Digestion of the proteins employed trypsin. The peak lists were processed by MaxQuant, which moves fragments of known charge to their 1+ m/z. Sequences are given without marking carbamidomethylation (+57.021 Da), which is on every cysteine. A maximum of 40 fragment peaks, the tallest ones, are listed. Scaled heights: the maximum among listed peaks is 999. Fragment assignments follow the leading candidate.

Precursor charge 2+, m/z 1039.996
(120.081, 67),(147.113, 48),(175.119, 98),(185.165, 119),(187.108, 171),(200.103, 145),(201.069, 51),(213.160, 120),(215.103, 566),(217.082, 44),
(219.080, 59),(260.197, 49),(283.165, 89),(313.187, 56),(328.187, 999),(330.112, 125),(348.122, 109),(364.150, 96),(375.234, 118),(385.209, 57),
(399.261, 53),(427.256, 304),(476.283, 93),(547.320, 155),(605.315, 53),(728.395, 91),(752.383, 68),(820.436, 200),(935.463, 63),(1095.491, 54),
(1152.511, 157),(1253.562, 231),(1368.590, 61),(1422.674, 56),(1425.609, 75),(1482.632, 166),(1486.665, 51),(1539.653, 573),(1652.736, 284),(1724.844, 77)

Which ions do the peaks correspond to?
175.119: y_1 +R; 375.234: y_3 +SL; 476.283: y_4 +T; 547.320: y_5 +A; 820.436: y_7 +CI; 935.463: y_8 +D; 1095.491: y_9 +C; 1152.511: y_10 +G; 1253.562: y_11 +T; 1368.590: y_12 +D; 1425.609: y_13 +G; 1482.632: y_14 +G; 1539.653: y_15 +G; 1652.736: y_16 +I; 215.103: b_2 +DV; 328.187: b_3 +L; 427.256: b_4 +V; 187.108: a_2; 399.261: a_4; 185.165: int(VL-CO); 213.160: int(VL); 217.082: int(DT)

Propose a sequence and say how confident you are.
DVLVIGGGDTGCDCIATSLR
Estimated probability: 0.99

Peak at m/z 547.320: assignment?
For m/z 547.320, the assignment is y_5: the last 5 residues (ATSLR), charge 1+.

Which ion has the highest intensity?
Assignment for m/z 328.187: b_3, i.e. the first 3 residues (DVL), charge 1+.

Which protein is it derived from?
glutamate synthase (NADH) (LOC118262156, A0A9R0EEA1, Spodoptera frugiperda), residues 1840 to 1859 (shared; other genes: 2).

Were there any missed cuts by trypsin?
Missed sites: 0.